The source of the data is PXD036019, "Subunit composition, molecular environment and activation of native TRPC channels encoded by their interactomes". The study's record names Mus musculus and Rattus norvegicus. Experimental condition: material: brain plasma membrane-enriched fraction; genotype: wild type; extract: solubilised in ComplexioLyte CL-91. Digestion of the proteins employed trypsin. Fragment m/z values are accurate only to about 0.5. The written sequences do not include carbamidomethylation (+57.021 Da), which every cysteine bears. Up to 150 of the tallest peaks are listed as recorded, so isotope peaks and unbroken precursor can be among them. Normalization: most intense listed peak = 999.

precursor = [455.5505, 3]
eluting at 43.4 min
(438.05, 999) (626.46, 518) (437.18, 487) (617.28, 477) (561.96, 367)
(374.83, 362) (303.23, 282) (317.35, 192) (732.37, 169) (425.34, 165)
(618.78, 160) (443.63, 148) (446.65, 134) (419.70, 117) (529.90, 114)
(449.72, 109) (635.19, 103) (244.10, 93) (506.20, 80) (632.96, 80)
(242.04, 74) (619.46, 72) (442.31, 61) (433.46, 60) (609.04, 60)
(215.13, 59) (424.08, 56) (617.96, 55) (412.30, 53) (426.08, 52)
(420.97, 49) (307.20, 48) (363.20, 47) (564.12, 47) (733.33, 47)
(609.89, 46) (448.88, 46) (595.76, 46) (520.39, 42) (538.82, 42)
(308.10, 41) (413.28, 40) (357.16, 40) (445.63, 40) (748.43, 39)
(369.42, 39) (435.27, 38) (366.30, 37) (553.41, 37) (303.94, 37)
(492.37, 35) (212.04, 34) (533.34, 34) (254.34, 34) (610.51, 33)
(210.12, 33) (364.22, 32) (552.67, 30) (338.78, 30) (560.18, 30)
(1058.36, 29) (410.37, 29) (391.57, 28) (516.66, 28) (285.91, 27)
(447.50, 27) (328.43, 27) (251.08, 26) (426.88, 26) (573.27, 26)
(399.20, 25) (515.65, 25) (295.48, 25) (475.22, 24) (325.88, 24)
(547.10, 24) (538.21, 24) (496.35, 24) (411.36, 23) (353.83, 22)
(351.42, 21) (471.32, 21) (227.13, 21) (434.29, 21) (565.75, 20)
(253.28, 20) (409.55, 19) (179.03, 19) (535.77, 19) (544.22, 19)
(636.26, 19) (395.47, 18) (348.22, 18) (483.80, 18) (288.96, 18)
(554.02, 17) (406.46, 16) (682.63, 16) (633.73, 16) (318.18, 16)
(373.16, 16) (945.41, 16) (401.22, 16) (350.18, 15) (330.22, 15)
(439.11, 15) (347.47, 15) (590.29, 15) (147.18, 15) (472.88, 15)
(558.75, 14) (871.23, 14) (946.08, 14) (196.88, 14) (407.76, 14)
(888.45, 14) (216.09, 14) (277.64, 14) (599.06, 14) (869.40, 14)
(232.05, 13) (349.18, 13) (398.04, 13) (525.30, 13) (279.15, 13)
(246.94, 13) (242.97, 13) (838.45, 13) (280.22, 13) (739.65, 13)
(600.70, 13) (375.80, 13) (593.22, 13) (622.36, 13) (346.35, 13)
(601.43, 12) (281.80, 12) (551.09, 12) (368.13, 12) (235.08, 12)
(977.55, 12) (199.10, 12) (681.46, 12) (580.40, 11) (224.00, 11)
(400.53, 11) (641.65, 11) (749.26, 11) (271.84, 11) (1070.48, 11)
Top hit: IERPHDYFCK 99%
Mods: only the fixed ones | Precursor error: -3.4 ppm | Share of listed intensity explained: 36% | Precursor neutral mass: 1363.630 Da | Stretches of unproven order: Y7-F8, C9-K10
Ion assignments:
626.46,y9²⁺
437.18,y3-NH3
617.28,y4
561.96,y8²⁺
374.83,b6²⁺
317.35,b5²⁺
732.37,y5
529.90,b8²⁺
449.72,p-H2O³⁺
215.13,a2
307.20,y2
733.33,y5+i
748.43,b6
1058.36,b8
399.20,b3
496.35,b4
749.26,b6+i